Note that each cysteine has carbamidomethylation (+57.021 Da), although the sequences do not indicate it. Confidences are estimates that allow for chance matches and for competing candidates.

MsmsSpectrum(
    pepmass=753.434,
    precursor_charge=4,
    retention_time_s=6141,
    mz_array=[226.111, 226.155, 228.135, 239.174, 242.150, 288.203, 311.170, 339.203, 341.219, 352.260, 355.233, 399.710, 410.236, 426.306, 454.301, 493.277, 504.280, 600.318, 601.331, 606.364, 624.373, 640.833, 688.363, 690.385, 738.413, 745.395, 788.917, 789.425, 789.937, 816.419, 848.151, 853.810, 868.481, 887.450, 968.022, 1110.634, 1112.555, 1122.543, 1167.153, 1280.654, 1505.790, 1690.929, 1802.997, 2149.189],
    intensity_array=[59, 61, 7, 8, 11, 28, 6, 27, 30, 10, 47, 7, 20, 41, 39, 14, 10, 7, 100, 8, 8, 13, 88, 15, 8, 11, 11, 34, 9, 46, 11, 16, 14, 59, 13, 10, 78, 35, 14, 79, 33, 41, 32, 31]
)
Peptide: ALLGVPQLATLMLLAPKPAPQAQSPSEIR
Confidence in the match: highly likely, 90%
Mods: none; Chemical formula: C136H232N36O38S; Share of listed intensity explained: 67%; Bond coverage: 13 of 28; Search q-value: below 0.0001; Protein: Clathrin/coatomer adaptor adaptin-like N-terminal domain-containing protein (SMACR_04690, A0A8S8ZTF2); Position in protein: 694-722; Neutral mass: 3009.707 Da
Peaks accounted for:
y2: 288.203
y4: 504.280
y5: 601.331
y6: 688.363
y7: 816.419
y8: 887.450
y10: 1112.555
y12: 1280.654
y12++: 640.833
y14: 1505.790
y15++: 788.917
y17: 1802.997
b4: 355.233
b5: 454.301
y7-H2O++: 399.710
a5: 426.306
internal PK: 226.155
internal QL: 242.150
internal PQL: 339.203
internal PQLA: 410.236
internal PQLATL: 624.373

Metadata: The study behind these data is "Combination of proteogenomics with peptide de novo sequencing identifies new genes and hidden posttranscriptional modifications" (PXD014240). Taxonomy: Sordaria macrospora. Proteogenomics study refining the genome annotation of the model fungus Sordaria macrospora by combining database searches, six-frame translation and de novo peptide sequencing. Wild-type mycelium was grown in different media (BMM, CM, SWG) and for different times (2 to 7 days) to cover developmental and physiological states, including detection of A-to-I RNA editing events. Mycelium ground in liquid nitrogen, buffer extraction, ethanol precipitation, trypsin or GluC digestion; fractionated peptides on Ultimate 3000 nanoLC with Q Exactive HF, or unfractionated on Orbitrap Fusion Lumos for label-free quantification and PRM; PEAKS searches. Sample details: strain: R19027 (wild type); genotype: wild type; genome: PRJNA391581; material: mycelium; time: 7 days; medium: BMM liquid medium; method: trypsin digestion, pH 8. The digest was prepared with trypsin.